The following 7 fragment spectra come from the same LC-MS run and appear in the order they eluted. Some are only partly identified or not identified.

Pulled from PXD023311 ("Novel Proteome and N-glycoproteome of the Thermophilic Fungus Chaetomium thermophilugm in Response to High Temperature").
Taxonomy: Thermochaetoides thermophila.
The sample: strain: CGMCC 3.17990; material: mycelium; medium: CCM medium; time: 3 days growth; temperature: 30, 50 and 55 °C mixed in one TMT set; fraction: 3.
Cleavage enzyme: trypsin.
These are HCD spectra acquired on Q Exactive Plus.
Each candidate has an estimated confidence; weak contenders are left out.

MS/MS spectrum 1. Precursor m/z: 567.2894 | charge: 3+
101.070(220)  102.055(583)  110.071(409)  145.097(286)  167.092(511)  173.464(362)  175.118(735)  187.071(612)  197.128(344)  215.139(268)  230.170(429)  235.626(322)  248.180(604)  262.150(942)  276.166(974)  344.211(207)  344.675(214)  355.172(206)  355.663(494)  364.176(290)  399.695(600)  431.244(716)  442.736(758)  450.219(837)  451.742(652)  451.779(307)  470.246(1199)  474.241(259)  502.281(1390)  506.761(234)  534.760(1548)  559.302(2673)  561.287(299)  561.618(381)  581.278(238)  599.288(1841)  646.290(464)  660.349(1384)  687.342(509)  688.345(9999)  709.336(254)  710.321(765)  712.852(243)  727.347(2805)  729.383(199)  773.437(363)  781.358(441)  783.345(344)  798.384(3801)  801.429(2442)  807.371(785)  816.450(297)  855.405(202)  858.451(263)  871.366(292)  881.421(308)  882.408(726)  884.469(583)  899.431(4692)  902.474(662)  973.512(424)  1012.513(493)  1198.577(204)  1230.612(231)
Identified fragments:
* 175.12 = y1 +R
* 276.17 = y2 +T
* 470.25 = y3 +H(+57.02)
* 235.63 = y3++
* 599.29 = y4 +E
* 727.35 = y5 +Q
* 364.18 = y5++
* 798.38 = y6 +A
* 399.70 = y6++
* 899.43 = y7 +T
* 450.22 = y7++
* 1012.51 = y8 +I
* 506.76 = y8++
* 1198.58 = y10 +GE
* 344.21 = b1 +(+229.16)-N
* 431.24 = b2 +S
* 502.28 = b3 +A
* 559.30 = b4 +G
* 688.35 = b5 +E
* 801.43 = b6 +I
* 902.47 = b7 +T
* 973.51 = b8 +A
* 1230.61 = b10 +QE
* 712.85 = b11++ +H(+57.02)
* 581.28 = y4-H2O
* 709.34 = y5-H2O
* 710.32 = y5-NH3
* 355.17 = y5-H2O++
* 355.66 = y5-NH3++
* 781.36 = y6-NH3
* 881.42 = y7-H2O
* 882.41 = y7-NH3
* 884.47 = b7-H2O
* 660.35 = a5
* 773.44 = a6
* 561.29 = precursor-H2O+++
* 561.62 = precursor-NH3+++
* 187.07 = internal-GE
* 197.13 = internal-IT-H2O
* 215.14 = internal-IT
* 101.07 = immonium Q
* 102.06 = immonium E
* 110.07 = immonium H
* 230.17 = cleaved tag
Suggested sequence: (+229.16)-NSAGEITAQEH(+57.02)TR - good
Mods: a TMT 6/10/11-plex tag on the N-terminus and carbamidomethylation on H11
Elemental formula: C66[13C]4H115N22[15N]O26
Organism: Chaetomium thermophilum
Residues the ladder does not order: none

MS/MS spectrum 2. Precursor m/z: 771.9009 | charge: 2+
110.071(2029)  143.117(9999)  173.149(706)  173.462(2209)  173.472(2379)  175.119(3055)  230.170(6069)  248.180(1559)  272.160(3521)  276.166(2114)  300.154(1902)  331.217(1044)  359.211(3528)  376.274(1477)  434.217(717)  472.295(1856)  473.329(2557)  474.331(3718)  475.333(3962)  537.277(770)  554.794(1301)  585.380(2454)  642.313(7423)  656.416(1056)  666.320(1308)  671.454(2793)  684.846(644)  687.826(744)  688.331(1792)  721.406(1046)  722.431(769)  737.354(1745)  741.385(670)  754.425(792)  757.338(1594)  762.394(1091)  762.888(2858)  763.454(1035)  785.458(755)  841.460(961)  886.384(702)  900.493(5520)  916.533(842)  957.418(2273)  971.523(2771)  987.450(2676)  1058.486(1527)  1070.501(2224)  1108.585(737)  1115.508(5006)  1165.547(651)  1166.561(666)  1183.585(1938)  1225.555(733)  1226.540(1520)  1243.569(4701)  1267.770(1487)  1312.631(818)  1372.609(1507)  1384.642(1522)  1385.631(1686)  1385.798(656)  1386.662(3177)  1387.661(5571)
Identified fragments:
* 175.12 = y1 +R
* 434.22 = y3 +MQ
* 642.31 = y5 +AH
* 757.34 = y6 +D
* 886.38 = y7 +E
* 957.42 = y8 +A
* 1070.50 = y9 +L
* 1183.59 = y10 +L
* 359.21 = b1 +(+229.16)-E
* 472.30 = b2 +L
* 585.38 = b3 +L
* 656.42 = b4 +A
* 785.46 = b5 +E
* 900.49 = b6 +D
* 971.52 = b7 +A
* 1108.59 = b8 +H
* 554.79 = b8++
* 1166.56 = y10-NH3
* 331.22 = a1
* 762.39 = precursor-H2O++
* 762.89 = precursor-NH3++
* 110.07 = immonium H
* 230.17 = cleaved tag
Suggested sequence: (+229.16)-ELLAEDAHMQR isolated at M+1 - firm
Mods: a TMT 6/10/11-plex tag on the N-terminus
Elemental formula: C62[13C]4H109N18[15N]O21S
Organism: Chaetomium thermophilum
Residues the ladder does not order: M9-Q10

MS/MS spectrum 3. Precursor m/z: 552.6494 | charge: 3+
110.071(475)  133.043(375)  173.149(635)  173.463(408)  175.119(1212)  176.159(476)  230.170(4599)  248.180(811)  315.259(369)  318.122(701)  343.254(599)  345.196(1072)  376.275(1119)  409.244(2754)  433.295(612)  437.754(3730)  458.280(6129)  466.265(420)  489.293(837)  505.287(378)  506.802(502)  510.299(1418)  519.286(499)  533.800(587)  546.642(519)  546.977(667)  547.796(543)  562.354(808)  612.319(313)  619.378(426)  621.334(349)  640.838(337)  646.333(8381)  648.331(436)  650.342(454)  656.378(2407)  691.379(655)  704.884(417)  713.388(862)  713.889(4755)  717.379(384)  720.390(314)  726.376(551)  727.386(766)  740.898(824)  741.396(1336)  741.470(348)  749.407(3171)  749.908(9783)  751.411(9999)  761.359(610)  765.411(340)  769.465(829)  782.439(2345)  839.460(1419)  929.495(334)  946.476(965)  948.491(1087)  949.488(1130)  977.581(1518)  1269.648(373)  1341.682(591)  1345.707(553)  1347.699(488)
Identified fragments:
* 376.28 = y1 +K(+229.16)
* 562.35 = y2 +W
* 782.44 = y4 +GY
* 656.38 = y6++ +K(+229.16)D(+57.02)
* 345.20 = b1 +(+229.16)-D
* 437.75 = b3++ +K(+229.16)D(+57.02)
* 466.27 = b4++ +G
* 547.80 = b5++ +Y
* 640.84 = b6++ +W
* 765.41 = y4-NH3
* 546.64 = precursor-H2O+++
* 546.98 = precursor-NH3+++
* 230.17 = cleaved tag
Suggested sequence: (+229.16)-DK(+229.16)D(+57.02)GYWK(+229.16) - speculative

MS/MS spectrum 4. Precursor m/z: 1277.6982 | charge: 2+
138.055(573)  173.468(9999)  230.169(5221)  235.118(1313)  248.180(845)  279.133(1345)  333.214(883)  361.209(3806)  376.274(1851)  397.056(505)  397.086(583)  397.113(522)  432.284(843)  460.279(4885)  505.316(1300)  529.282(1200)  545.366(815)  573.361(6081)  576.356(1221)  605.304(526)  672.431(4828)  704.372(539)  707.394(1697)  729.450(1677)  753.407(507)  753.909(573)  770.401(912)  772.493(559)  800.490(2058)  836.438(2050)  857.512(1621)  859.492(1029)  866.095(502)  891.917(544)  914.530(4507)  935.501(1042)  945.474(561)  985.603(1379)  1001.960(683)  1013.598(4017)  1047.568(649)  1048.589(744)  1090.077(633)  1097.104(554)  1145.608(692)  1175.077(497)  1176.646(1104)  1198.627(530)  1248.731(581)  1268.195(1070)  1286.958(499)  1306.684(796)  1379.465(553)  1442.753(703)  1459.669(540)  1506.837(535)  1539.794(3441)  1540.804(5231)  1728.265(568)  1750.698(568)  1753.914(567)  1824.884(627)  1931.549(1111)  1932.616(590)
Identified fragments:
* 376.27 = y1 +K(+229.16)
* 505.32 = y2 +E
* 576.36 = y3 +A
* 707.39 = y4 +M
* 836.44 = y5 +E
* 935.50 = y6 +V
* 1048.59 = y7 +L
* 1176.65 = y8 +Q
* 1442.75 = y10 +HE
* 1539.79 = y11 +P
* 770.40 = y11++
* 361.21 = b1 +(+229.16)-M
* 460.28 = b2 +V
* 573.36 = b3 +L
* 672.43 = b4 +V
* 729.45 = b5 +G
* 800.49 = b6 +A
* 857.51 = b7 +G
* 914.53 = b8 +G
* 1013.60 = b9 +V
* 333.21 = a1
* 432.28 = a2
* 545.37 = a3
* 772.49 = a6
* 985.60 = a9
* 1268.20 = precursor-NH3++
* 235.12 = internal-PH
* 605.30 = internal-PHEQL
* 704.37 = internal-PHEQLV
* 230.17 = cleaved tag
* 1540.80 = y11 isotope
Suggested sequence: (+229.16)-MVLVGAGGVPHEQLVEMAEK(+229.16) isolated at M+2 - firm
Mods: a TMT 6/10/11-plex tag on the N-terminus and a TMT 6/10/11-plex tag on K20
Elemental formula: C107[13C]8H192N26[15N]2O32S2
Organism: Chaetomium thermophilum
Residues the ladder does not order: H11-E12

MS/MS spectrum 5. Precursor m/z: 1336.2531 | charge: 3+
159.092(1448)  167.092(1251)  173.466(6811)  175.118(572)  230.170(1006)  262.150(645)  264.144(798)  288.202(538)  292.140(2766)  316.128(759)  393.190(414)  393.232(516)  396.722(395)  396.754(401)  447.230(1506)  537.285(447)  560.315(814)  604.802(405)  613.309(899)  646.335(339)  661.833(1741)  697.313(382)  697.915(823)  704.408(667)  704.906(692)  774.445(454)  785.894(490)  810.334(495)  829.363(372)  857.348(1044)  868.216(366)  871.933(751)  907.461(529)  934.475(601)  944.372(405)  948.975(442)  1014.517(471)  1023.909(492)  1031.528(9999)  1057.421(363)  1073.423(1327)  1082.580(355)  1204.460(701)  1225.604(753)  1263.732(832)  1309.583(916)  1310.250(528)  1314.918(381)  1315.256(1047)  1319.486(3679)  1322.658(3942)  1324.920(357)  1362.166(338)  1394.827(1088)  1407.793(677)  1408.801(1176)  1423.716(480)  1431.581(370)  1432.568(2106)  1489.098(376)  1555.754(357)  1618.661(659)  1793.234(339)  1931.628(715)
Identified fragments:
* 175.12 = y1 +R
* 262.15 = y2 +S
* 447.23 = y4 +GQ
* 560.32 = y5 +I
* 774.45 = y7 +TI
* 934.48 = y8 +C(+57.02)
* 1031.53 = y9 +P
* 1225.60 = y10 +H(+57.02)
* 613.31 = y10++
* 1322.66 = y11 +P
* 661.83 = y11++
* 1423.72 = y12 +T
* 785.89 = y13++ +F
* 871.93 = y15++ +TA
* 907.46 = y16++ +A
* 393.23 = b1 +(+229.16)-Y
* 537.29 = b3 +GS
* 697.31 = b4 +C(+57.02)
* 857.35 = b5 +C(+57.02)
* 944.37 = b6 +S
* 1073.42 = b7 +E
* 1204.46 = b8 +M
* 1319.49 = b9 +D
* 1432.57 = b10 +I
* 1618.66 = b11 +W
* 1314.92 = precursor-CH4SO+++
* 264.14 = internal-PH(+57.02)-CO
* 292.14 = internal-PH(+57.02)
* 316.13 = internal-WE
* 393.19 = internal-TPH(+57.02)
* 159.09 = immonium W
* 230.17 = cleaved tag
* 1315.26 = precursor-CH4SO+++ isotope
Suggested sequence: (+229.16)-YGSC(+57.02)C(+57.02)SEMDIWEANNM(+15.99)ATAFTPH(+57.02)PC(+57.02)TIIGQSR - good
Mods: a TMT 6/10/11-plex tag on the N-terminus, carbamidomethylation on C4, carbamidomethylation on C5, oxidation on M16, carbamidomethylation on H23 and carbamidomethylation on C25
Elemental formula: C165[13C]4H257N46[15N]O56S5
Organism: Chaetomium thermophilum
Residues the ladder does not order: G2-S3, E12-M16, T18-A19, T26-I27, G29-Q30

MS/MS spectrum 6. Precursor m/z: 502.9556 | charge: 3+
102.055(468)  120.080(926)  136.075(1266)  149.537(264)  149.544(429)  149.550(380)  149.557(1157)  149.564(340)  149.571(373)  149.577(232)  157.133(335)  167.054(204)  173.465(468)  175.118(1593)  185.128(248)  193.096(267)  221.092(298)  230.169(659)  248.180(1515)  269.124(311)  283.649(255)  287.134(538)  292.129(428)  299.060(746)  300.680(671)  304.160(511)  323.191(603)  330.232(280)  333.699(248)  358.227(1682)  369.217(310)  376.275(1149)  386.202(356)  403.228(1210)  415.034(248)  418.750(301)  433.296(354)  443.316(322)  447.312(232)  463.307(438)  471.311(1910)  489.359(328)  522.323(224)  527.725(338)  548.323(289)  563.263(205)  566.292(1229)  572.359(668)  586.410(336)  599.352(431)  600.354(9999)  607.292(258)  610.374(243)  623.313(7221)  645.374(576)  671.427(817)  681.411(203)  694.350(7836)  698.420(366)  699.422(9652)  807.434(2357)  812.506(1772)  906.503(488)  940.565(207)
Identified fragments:
* 175.12 = y1 +R
* 304.16 = y2 +E
* 403.23 = y3 +V
* 566.29 = y4 +Y
* 283.65 = y4++
* 623.31 = y5 +G
* 694.35 = y6 +A
* 807.43 = y7 +L
* 906.50 = y8 +V
* 358.23 = b1 +(+229.16)-Q
* 471.31 = b2 +L
* 600.35 = b3 +E
* 699.42 = b4 +V
* 812.51 = b5 +L
* 940.57 = b7 +AG
* 287.13 = y2-NH3
* 386.20 = y3-NH3
* 681.41 = b4-H2O
* 330.23 = a1
* 443.32 = a2
* 572.36 = a3
* 671.43 = a4
* 157.13 = internal-LA-CO
* 185.13 = internal-LA
* 193.10 = internal-GY-CO
* 221.09 = internal-GY
* 292.13 = internal-AGY
* 102.06 = immonium E
* 136.08 = immonium Y
* 230.17 = cleaved tag
Suggested sequence: (+229.16)-QLEVLAGYVER isolated at M+1 - firm
Mods: a TMT 6/10/11-plex tag on the N-terminus
Elemental formula: C65[13C]4H113N16[15N]O20
Organism: Chaetomium thermophilum
Residues the ladder does not order: none

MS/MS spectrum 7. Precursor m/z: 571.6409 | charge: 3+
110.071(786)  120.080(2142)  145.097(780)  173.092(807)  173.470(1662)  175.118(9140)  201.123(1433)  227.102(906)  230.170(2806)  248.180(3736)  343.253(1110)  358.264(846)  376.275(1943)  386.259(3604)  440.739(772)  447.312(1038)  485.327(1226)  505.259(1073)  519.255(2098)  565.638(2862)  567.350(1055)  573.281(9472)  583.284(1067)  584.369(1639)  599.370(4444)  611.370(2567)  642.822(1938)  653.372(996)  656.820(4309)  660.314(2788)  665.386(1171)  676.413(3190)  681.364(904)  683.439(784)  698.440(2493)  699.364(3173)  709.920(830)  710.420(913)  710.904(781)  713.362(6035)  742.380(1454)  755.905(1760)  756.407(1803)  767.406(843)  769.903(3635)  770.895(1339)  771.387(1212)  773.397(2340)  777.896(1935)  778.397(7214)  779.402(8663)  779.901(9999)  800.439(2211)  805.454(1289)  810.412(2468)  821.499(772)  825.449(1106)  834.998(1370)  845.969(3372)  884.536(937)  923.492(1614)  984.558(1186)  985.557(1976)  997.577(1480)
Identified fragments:
* 175.12 = y1 +R
* 676.41 = y6
* 573.28 = b3 +(+229.16)-NND
* 660.31 = b4 +S
* 773.40 = b5 +I
* 810.41 = y7-NH3
* 923.49 = y8-NH3
* 565.64 = precursor-H2O+++
* 120.08 = immonium F
* 230.17 = cleaved tag
Suggested sequence: (+229.16)-NNDSIIEGAFLIR plus a sodium ion in place of a proton (+21.982 Da), site not determined - tentative